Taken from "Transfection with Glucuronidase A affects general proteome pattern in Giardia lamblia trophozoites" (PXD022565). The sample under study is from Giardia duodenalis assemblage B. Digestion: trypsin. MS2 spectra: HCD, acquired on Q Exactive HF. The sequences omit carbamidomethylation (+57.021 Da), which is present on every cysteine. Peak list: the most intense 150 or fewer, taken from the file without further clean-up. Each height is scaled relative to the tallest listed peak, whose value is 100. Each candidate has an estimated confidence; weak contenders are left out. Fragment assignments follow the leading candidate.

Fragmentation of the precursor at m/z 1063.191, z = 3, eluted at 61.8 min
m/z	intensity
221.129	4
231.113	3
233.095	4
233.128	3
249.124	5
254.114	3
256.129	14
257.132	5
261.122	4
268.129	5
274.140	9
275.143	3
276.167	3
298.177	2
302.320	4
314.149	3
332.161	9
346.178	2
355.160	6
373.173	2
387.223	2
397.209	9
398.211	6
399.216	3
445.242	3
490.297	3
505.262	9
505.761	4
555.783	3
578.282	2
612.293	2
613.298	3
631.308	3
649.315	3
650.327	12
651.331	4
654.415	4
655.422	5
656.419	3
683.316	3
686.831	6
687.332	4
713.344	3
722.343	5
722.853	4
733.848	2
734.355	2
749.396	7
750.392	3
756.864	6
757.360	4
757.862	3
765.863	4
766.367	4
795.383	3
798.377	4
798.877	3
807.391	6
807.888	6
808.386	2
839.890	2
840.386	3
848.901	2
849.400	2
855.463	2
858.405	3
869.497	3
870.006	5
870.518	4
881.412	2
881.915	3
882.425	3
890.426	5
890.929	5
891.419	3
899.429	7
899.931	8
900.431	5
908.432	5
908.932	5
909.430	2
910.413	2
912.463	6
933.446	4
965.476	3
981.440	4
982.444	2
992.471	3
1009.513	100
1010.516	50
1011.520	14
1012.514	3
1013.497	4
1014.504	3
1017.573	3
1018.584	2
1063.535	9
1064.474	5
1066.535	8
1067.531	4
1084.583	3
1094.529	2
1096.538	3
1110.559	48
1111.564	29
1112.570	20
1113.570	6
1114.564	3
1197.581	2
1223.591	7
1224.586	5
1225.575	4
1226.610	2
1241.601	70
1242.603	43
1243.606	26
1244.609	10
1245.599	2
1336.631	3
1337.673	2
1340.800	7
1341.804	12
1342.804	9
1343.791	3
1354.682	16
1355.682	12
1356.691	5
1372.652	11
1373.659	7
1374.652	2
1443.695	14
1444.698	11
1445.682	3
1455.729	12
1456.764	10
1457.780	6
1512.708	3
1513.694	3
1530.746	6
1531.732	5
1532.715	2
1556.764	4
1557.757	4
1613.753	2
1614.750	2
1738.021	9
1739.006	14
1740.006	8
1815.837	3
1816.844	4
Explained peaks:
* 276.167 = y2
* 490.297 = y4
* 650.327 = y5
* 749.396 = y6
* 912.463 = y7
* 1009.513 = y8
* 505.262 = y8(2+)
* 1110.559 = y9
* 555.783 = y9(2+)
* 1241.601 = y10
* 1354.682 = y11
* 1455.729 = y12
* 1556.764 = y13
* 249.124 = b2
* 578.282 = b5
* 649.315 = b6
* 1013.497 = b9
* 1372.652 = b12
* 686.831 = b12(2+)
* 1443.695 = b13
* 722.343 = b13(2+)
* 1530.746 = b14
* 765.863 = b14(2+)
* 992.471 = y8-17
* 1223.591 = y10-18
* 612.293 = y10-18(2+)
* 1337.673 = y11-17
* 231.113 = b2-18
* 332.161 = b3-18
* 445.242 = b4-18
* 631.308 = b6-18
* 613.298 = b11-18(2+)
* 713.344 = b13-18(2+)
* 1512.708 = b14-18
* 756.864 = b14-18(2+)
* 1613.753 = b15-18
* 807.391 = b15-18(2+)
* 807.888 = b15-17(2+)
* 858.405 = b16-17(2+)
* 1815.837 = b17-18
* 1816.844 = b17-17
* 908.432 = b17-18(2+)
* 965.476 = b18-17(2+)
* 221.129 = a2
* 233.095 = int(MT)
* 233.128 = int(PY-28)
* 261.122 = int(PY)
* 346.178 = int(TIM)
* 734.355 = int(PYVCTL)
* 505.761 = y8(2+) iso1
* 651.331 = y5 iso1
* 687.332 = b12(2+) iso1
* 757.360 = b14-18(2+) iso1
* 757.862 = b14-18(2+) iso2
* 766.367 = b14(2+) iso1
* 808.386 = b15-17(2+) iso1
* 908.932 = b17-18(2+) iso1
* 909.430 = b17-18(2+) iso2
* 1010.516 = y8 iso1
* 1011.520 = y8 iso2
* 1014.504 = b9 iso1
* 1111.564 = y9 iso1
* 1112.570 = y9 iso2
* 1113.570 = y9 iso3
* 1224.586 = y10-18 iso1
* 1242.603 = y10 iso1
* 1243.606 = y10 iso2
* 1244.609 = y10 iso3
* 1355.682 = y11 iso1
* 1356.691 = y11 iso2
* 1373.659 = b12 iso1
* 1374.652 = b12 iso2
* 1444.698 = b13 iso1
* 1557.757 = y13 iso1
* 1614.750 = b15-18 iso1
Peptide call: FTTIDALNHVMEASTTTIMTPYVCTLTR
Confidence in the match: 99%
Modifications: only the fixed ones; Theoretical neutral mass: 3186.5399 Da; Share of listed intensity explained: 68%; Cleavages seen: 18 of 27; Stretches of unproven order: F1-T2, T3-D5, L7-H9, V10-E12, T25-L26, T27-R28